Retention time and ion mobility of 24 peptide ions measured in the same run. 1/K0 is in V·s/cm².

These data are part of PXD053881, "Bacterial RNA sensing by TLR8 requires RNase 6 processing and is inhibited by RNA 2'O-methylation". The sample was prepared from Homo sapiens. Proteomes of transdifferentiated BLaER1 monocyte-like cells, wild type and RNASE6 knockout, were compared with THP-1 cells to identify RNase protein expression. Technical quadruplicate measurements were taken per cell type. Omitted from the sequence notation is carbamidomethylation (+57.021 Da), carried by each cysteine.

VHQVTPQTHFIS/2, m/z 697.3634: 25.3 min, 1/K0 0.958
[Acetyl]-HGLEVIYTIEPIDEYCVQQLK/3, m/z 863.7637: 87.2 min, 1/K0 0.958
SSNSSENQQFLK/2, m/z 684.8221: 15.6 min, 1/K0 0.947
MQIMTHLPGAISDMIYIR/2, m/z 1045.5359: 84.6 min, 1/K0 1.270
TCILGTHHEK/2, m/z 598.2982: 6.3 min, 1/K0 0.910
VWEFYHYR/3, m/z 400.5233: 47.3 min, 1/K0 0.724
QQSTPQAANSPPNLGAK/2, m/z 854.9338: 20.6 min, 1/K0 1.035
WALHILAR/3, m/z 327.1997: 52.3 min, 1/K0 0.739
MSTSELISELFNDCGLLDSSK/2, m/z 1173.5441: 93.7 min, 1/K0 1.261
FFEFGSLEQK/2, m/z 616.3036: 67.7 min, 1/K0 0.903
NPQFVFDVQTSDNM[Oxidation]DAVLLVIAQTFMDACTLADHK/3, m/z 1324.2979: 92.9 min, 1/K0 1.204
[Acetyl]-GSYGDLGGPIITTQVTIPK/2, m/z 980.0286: 77.9 min, 1/K0 1.163
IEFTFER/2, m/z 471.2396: 51.5 min, 1/K0 0.805
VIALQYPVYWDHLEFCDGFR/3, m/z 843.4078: 86.7 min, 1/K0 0.956
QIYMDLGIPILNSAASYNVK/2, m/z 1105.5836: 88.5 min, 1/K0 1.266
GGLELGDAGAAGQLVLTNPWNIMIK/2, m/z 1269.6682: 91.8 min, 1/K0 1.329
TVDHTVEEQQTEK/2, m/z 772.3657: 7.0 min, 1/K0 0.990
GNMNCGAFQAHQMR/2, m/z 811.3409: 18.1 min, 1/K0 1.012
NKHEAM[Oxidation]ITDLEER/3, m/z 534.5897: 13.5 min, 1/K0 0.770
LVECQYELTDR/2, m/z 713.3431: 35.6 min, 1/K0 0.984
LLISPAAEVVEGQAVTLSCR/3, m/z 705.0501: 79.8 min, 1/K0 0.968
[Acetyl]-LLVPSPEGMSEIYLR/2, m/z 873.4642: 88.4 min, 1/K0 1.081
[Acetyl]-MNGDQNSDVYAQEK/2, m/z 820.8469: 32.0 min, 1/K0 1.015
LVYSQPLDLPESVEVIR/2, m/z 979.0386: 80.8 min, 1/K0 1.131